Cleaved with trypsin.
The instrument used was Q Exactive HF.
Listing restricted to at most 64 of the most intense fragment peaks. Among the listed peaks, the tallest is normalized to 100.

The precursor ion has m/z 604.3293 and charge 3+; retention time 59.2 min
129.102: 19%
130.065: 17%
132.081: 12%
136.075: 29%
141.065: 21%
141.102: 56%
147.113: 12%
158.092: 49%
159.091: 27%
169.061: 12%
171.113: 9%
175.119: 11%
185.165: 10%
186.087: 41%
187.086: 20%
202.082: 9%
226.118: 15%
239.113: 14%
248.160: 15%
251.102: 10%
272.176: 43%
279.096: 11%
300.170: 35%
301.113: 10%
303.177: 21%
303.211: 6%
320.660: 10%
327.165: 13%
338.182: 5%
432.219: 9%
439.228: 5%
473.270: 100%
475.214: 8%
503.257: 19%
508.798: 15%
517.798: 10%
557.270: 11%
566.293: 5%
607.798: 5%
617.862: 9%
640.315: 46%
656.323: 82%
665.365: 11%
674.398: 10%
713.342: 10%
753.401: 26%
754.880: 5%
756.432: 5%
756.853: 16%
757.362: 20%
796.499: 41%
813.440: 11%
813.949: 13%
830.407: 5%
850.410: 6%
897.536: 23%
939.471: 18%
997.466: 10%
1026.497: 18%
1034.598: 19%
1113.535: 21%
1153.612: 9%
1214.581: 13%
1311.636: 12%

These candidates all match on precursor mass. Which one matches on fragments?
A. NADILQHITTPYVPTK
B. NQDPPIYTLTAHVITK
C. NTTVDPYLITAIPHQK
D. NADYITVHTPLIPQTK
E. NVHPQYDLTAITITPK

D, peptide NADYITVHTPLIPQTK. Count the b and y ions that match: 5 for A, 3 for B, 1 for C, 12 for D and 1 for E.

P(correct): 99%
Annotation:
129.102 y1-H2O
136.075 imm Y
147.113 y1
158.092 a2
169.061 b2-NH3
186.087 b2
248.160 y2
301.113 b3
327.165 int(PQT)
338.182 int(TVH)
439.228 int(TVHT)
473.270 y4
508.798 y9-H2O++
517.798 y9++
617.862 y11++
674.398 y12++
796.499 y7
813.440 y14++
813.949 y14++ 13C
897.536 y8
997.466 b9-H2O
1034.598 y9
Likely co-fragmented peptide: LWSNPTSSWIHAEQR (3+), giving y1 175.119, b2 300.170, y2 303.177, y3 432.219, y4 503.257, y5 640.315, y6 753.401, y7 939.471, y9 1113.535, y10 1214.581, y11 1311.636